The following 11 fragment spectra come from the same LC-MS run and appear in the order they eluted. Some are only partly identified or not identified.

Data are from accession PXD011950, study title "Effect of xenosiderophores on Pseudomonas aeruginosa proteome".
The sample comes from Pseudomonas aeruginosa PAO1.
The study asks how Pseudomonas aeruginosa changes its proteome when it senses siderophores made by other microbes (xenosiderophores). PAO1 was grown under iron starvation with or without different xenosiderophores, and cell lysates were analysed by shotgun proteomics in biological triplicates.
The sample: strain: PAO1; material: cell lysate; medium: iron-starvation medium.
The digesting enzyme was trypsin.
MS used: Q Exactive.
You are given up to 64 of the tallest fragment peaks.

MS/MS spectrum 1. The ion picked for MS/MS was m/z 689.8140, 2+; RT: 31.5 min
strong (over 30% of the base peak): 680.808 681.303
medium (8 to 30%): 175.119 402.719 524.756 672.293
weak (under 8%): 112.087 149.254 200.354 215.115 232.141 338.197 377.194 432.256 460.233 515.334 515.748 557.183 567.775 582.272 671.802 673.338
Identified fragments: 175.12: y1; 232.14: y2; 432.26: y4; 338.20: y6++; 402.72: y7++; 460.23: y8++; 524.76: y9++; 582.27: y10++; 215.12: y2-NH3; 515.75: y9-H2O++; 557.18: b5-H2O; 680.81: precursor-H2O++; 681.30: precursor-NH3++; 112.09: Imm-R-NH3
Interpretation: QSDEDESRSIGR
How sure: 99%
Mass error: +1.0 ppm
Matched intensity: 88%
Protein match: DNA-directed RNA polymerase subunit alpha (rpoA, O52760)

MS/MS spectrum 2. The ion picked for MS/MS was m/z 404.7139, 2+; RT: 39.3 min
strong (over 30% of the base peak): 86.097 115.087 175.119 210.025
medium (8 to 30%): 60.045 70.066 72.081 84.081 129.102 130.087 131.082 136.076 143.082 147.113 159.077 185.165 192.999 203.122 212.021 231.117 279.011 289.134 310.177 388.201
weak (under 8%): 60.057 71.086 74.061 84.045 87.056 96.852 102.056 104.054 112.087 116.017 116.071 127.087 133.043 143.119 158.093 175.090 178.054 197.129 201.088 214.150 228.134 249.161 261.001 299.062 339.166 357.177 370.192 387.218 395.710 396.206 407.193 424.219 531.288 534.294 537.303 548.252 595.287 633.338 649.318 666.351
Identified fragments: 147.11: y1; 310.18: y2; 424.22: y3; 537.30: y4; 666.35: y5; 143.08: b2; 129.10: y1-H2O; 130.09: y1-NH3; 407.19: y3-NH3; 649.32: y5-NH3; 115.09: a2; 395.71: precursor-H2O++; 339.17: int ELN-H2O; 357.18: int ELN; 84.05: Imm-E-H2O; 84.08: Imm-K-NH3; 86.10: Imm-L/I; 87.06: Imm-N; 102.06: Imm-E; 136.08: Imm-Y
Interpretation: AAELNYK
How sure: 99%
Mass error: +0.7 ppm
Matched intensity: 37%
Protein match: Type VI secretion system contractile sheath large subunit (PA1658, Q9I367)

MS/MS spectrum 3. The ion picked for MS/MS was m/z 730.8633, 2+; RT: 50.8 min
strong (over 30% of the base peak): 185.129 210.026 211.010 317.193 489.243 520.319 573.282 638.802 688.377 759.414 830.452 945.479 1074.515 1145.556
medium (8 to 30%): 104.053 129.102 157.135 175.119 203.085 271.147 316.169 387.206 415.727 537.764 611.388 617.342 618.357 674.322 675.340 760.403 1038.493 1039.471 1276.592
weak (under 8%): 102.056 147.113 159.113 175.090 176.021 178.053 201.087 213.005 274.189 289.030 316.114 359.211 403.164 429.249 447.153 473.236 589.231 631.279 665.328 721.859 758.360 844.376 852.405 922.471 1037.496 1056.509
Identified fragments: 175.12: y1; 317.19: y3; 489.24: y5; 617.34: y6; 688.38: y7; 759.41: y8; 830.45: y9; 415.73: y9++; 945.48: y10; 473.24: y10++; 1074.52: y11; 537.76: y11++; 1145.56: y12; 573.28: y12++; 1276.59: y13; 638.80: y13++; 674.32: y14++; 185.13: b2; 316.17: b3; 387.21: b4; 631.28: b6; 844.38: b9; 1056.51: y11-H2O; 157.14: a2; 359.21: a4; 721.86: precursor-H2O++; 175.09: int AM-CO; 201.09: int AE; 203.09: int AM; 316.11: int AED; 403.16: int AMAE; 447.15: int MAED; 102.06: Imm-E; 104.05: Imm-M
Interpretation: LAMAEDAAAKGDAAR
How sure: 99%
Mass error: +2.1 ppm
Matched intensity: 65%
Protein match: Uncharacterized protein (DT376_25895, A0A367M3S6)

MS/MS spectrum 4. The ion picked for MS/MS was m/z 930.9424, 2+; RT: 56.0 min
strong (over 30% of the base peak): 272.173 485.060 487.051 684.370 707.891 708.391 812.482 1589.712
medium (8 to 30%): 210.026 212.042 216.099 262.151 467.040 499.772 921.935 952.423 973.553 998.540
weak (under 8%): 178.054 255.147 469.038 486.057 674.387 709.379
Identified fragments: 272.17: y2; 812.48: y7; 998.54: y9; 499.77: y9++; 216.10: b2; 1589.71: b15; 255.15: y2-NH3; 921.94: precursor-H2O++
Interpretation: SQSQSTEDADLARAEPR
How sure: 90%
Mass error: +5.0 ppm
Matched intensity: 37%
Protein match: DUF2333 family protein (PA4842, Q9HUW8)

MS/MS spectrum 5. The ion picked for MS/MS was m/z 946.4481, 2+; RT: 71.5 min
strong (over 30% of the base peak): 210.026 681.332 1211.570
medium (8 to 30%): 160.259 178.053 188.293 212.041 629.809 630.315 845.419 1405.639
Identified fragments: 1211.57: y10; 1405.64: y12; 845.42: y15++; 681.33: b7
Interpretation: SDVGKGHPEYYQDVAAR
How sure: 60%
Close rivals: something unlisted (confidence 40%)

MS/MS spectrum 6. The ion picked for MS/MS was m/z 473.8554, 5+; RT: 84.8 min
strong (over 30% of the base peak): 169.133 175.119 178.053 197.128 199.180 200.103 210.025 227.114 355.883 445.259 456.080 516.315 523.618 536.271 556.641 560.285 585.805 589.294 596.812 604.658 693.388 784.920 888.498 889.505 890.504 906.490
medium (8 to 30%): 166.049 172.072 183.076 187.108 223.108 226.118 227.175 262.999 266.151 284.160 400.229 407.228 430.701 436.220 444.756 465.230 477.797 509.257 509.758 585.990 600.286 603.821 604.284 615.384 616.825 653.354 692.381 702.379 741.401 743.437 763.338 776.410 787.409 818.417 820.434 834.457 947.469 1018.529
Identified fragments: 175.12: y1; 516.32: y4; 615.38: y5; 743.44: y6; 741.40: y12++; 784.92: y13++; 523.62: y13+++; 834.46: y14++; 556.64: y14+++; 906.49: y16++; 604.66: y16+++; 200.10: b2; 776.41: y13-NH3++; 183.08: b2-NH3; 266.15: int PVS-H2O; 284.16: int PVS
Interpretation: AQPVSAGSVSSEHEKKQVEVLR
How sure: 90%
Mass error: +0.4 ppm
Matched intensity: 26%
Protein match: 2-oxoglutarate dehydrogenase E1 component (sucA, Q9I3D3)

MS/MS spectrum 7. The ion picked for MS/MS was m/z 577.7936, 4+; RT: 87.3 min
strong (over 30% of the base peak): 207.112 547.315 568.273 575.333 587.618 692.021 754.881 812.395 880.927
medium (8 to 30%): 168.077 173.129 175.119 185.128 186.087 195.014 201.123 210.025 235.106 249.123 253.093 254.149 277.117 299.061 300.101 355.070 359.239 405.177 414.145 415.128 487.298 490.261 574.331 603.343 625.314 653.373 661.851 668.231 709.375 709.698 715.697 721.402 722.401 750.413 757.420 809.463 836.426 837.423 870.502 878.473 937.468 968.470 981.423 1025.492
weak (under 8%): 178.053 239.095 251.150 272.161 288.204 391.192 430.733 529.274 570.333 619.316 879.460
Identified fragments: 175.12: y1; 288.20: y2; 570.33: y5; 809.46: y8; 547.32: y10++; 661.85: y13++; 754.88: y15++; 812.40: y16++; 880.93: y17++; 587.62: y17+++; 937.47: y18++; 625.31: y18+++; 692.02: y20+++; 715.70: y21+++; 235.11: b2; 207.11: a2; 173.13: int SL-CO; 186.09: int QG; 201.12: int SL; 251.15: int IH; 253.09: int HD; 254.15: int ASL-H2O; 272.16: int ASL
Interpretation: YASLIHDGEGGDQRPAAPQGLR
How sure: 99%
Mass error: +4.2 ppm
Matched intensity: 49%
Protein match: chitinase (chiC, Q9I1H5)

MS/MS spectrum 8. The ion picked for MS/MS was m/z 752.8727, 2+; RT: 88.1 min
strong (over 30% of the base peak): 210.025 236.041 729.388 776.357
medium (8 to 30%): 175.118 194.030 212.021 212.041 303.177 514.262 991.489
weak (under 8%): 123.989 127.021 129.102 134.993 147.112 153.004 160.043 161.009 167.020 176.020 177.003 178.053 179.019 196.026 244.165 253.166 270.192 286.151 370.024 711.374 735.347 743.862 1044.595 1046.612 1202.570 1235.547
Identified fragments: 175.12: y1; 303.18: y2; 729.39: y6; 991.49: y8; 1235.55: y10; 270.19: b2; 514.26: b4; 776.36: b6; 1202.57: b10; 286.15: y2-NH3; 711.37: y6-H2O; 253.17: b2-NH3; 743.86: precursor-H2O++
Interpretation: LREDFDPLSEQR
How sure: 90%
Mass error: -0.6 ppm
Matched intensity: 46%
Protein match: Methyltransferase domain-containing protein (PA2034, Q9I281)

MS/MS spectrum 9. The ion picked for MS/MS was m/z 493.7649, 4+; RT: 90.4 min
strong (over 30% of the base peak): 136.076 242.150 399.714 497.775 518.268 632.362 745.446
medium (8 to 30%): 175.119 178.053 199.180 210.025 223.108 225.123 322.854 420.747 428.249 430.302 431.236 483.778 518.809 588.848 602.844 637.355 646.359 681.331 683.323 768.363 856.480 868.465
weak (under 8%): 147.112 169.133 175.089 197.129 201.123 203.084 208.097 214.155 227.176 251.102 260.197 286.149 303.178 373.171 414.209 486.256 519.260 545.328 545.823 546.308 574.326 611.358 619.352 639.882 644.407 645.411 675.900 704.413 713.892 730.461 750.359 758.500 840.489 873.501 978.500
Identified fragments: 175.12: y1; 303.18: y2; 431.24: y3; 518.27: y4; 681.33: y5; 768.36: y6; 978.50: y8; 399.71: b6++; 497.78: b8++; 602.84: b10++; 646.36: b11++; 286.15: y2-NH3; 414.21: y3-NH3; 750.36: y6-H2O; 637.36: b11-H2O++; 169.13: int PV-CO; 197.13: int PV; 201.12: int LS; 223.11: int SY-CO; 251.10: int SY; 136.08: Imm-Y
Interpretation: RIDREQPVPLSYSQQR
How sure: 99%
Mass error: +0.9 ppm
Matched intensity: 44%
Protein match: PvdL (pvdL, Q9I157)

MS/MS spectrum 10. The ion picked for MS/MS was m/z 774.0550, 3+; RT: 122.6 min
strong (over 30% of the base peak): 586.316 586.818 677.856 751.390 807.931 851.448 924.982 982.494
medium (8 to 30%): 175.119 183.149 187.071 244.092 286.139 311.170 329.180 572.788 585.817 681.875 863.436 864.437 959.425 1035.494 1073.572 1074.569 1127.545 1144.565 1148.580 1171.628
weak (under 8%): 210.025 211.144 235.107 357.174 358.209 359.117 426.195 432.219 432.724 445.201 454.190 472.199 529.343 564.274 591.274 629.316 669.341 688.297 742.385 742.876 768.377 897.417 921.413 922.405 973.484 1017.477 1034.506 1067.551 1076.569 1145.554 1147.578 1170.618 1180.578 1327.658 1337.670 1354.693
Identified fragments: 175.12: y1; 1144.57: y11; 572.79: y11++; 1354.69: y13; 677.86: y13++; 751.39: y14++; 807.93: y15++; 851.45: y16++; 924.98: y17++; 982.49: y18++; 1067.55: y20++; 187.07: b2; 244.09: b3; 357.17: b4; 472.20: b5; 1127.55: y11-NH3; 564.27: y11-NH3++; 1337.67: y13-NH3; 669.34: y13-NH3++; 742.39: y14-H2O++; 742.88: y14-NH3++; 973.48: y18-H2O++; 454.19: b5-H2O; 688.30: b7-H2O; 329.18: a4; 768.38: precursor-NH3+++; 183.15: int PI-CO; 211.14: int PI; 235.11: int FS; 286.14: int GID; 358.21: int LFP
Interpretation: GEGIDFSLFPIPAGVSSAERDR
How sure: 90%
Mass error: -2.7 ppm
Matched intensity: 69%
Protein match: Probable non-ribosomal peptide synthetase (PA2402, Q9I179)
Further peaks fit a co-eluting peptide: EYLGHSSFLLPPLPNTQFTR (3+), giving 863.44: y7; 921.41: b8; 1073.57: y9; 1147.58: b10; 1170.62: y10

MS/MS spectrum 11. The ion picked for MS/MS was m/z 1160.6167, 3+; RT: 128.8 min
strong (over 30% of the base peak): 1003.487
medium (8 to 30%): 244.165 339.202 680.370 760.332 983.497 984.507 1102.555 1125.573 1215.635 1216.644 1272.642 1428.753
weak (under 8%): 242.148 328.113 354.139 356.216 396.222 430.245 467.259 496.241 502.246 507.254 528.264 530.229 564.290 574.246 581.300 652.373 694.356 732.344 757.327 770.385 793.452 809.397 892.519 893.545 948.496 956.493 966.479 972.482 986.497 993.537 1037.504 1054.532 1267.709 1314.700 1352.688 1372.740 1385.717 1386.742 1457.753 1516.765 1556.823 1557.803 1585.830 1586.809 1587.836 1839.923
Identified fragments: 244.17: y2; 430.25: y3; 694.36: y5; 809.40: y6; 1003.49: y8; 502.25: y8++; 1102.56: y9; 1215.64: y10; 1314.70: y11; 1428.75: y13; 1556.82: y15; 356.22: b3; 770.39: b7; 983.50: b9; 1054.53: b10; 1125.57: b11; 1272.64: b12; 1385.72: b13; 1585.83: b15; 966.48: b9-NH3; 1037.50: b10-NH3; 1557.80: a15; 242.15: int IQ; 339.20: int PIQ; 396.22: int PIQG; 467.26: int PIQGA; 574.25: int PPDTY; 760.33: int PPDTYW; 984.51: b9 M+1; 1216.64: y10 M+1
Interpretation: ILEVGEENVAAFIAEPIQGAGGVIVPPDTYWPK
How sure: 90%
Mass error: +7.4 ppm
Matched intensity: 77%
Protein match: Putrescine--pyruvate aminotransferase (spuC, Q9I6J2)